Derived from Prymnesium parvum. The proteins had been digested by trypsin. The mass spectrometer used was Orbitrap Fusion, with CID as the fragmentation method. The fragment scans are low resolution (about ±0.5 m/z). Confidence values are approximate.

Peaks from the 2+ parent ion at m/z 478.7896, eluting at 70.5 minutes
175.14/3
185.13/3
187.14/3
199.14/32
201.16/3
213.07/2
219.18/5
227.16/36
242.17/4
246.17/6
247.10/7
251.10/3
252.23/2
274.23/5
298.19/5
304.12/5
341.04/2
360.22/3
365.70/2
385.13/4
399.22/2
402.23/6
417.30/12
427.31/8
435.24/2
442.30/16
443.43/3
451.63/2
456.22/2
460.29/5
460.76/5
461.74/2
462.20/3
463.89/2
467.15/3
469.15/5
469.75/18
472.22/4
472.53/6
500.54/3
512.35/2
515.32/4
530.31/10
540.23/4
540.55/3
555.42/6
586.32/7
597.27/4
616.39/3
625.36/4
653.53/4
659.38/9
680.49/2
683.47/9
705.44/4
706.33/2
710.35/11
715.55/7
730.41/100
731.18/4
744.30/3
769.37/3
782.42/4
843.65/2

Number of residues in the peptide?
Residue count: 8.

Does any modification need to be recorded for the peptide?
None to report.

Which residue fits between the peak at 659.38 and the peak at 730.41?
The step is 71.03; alanine (A) has residue mass 71.04 and matches it.

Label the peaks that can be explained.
[(730.41, "y6"), (227.16, "b2"), (199.14, "a2"), (469.75, "prec-H2O++"), (417.30, "y3"), (530.31, "y4"), (659.38, "y5"), (427.31, "b4"), (304.12, "y2"), (298.19, "b3"), (653.53, "b6"), (782.42, "b7"), (175.14, "y1")]

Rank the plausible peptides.
LIAEIIER 0.99

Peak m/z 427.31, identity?
The ion observed at m/z 427.31 is b4. It represents the first 4 residues (LIAE), charge 1+.